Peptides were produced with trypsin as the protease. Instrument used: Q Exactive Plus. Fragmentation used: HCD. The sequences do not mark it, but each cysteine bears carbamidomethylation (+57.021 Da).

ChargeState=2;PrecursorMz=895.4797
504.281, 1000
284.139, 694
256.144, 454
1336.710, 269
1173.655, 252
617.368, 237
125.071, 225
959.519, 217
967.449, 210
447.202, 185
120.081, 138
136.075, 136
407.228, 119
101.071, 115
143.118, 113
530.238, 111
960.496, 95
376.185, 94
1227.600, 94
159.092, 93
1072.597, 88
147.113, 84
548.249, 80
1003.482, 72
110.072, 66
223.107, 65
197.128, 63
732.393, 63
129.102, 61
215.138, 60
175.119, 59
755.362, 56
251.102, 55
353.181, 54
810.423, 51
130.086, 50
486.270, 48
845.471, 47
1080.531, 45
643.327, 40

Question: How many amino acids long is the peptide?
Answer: It contains 15 residues.

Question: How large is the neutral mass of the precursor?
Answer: It comes to 1788.945 Da, via (m/z − 1.00728) × 2.

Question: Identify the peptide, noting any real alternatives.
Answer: AVPWYTINLDLPPYK
Match confidence: 0.99
Other candidates: none

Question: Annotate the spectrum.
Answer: 504.281 y4, 284.139 int. PW, 256.144 int. PW-28, 1336.710 y11, 1173.655 y10, 617.368 y5, 959.519 y8, 447.202 int. PWY, 136.075 imm Y, 407.228 y3, 143.118 a2, 159.092 imm W, 1072.597 y9, 147.113 y1, 548.249 int. PWYT, 197.128 int. VP, 732.393 y6, 129.102 y1-18, 215.138 int. TI, 810.423 y13^2, 130.086 y1-17, 486.270 y4-18, 845.471 y7

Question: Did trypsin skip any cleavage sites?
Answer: There are none.